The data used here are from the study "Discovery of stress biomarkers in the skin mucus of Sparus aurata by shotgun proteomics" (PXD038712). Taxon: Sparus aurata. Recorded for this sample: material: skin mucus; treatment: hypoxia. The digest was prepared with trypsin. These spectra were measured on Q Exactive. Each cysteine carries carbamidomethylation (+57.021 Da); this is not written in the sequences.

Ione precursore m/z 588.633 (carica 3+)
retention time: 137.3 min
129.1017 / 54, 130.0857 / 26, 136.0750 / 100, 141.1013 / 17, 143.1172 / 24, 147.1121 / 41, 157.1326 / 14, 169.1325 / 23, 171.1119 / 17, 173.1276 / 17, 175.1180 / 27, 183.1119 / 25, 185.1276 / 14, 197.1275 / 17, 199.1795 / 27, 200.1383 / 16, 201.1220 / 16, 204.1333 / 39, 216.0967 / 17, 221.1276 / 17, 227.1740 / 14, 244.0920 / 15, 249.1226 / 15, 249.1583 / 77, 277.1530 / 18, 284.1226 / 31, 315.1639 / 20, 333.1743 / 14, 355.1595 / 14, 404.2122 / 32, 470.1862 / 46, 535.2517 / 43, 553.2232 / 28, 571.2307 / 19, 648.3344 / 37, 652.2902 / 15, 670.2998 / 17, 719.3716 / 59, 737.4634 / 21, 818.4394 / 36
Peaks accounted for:
147.1121 y1
204.1333 y2
333.1743 y3
404.2122 y4
535.2517 y5
648.3344 y6
719.3716 y7
818.4394 y8
277.1530 b2
129.1017 y1-H2O
130.0857 y1-NH3
315.1639 y3-H2O
249.1583 a2
143.1172 int(VA-CO)
157.1326 int(AI-CO)
171.1119 int(VA)
173.1276 int(TV-CO)
183.1119 int(TV-H2O)
185.1276 int(AI)
201.1220 int(TV)
284.1226 int(PAD)
355.1595 int(PADA)
470.1862 int(PADAD)
571.2307 int(PADADT)
136.0750 imm. Y
ID: LYPADADTVVAIMAEGK
Confidence: confident
Lower-ranked matches: none
Mods: none
Formula: C78H126N18O26S
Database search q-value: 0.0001
Protein match: Malignant T-cell-amplified sequence (MCTS2, A0A671WDS0)
Organism: Sparus aurata
Residues whose order the peaks leave open: L1-Y2, P3-V9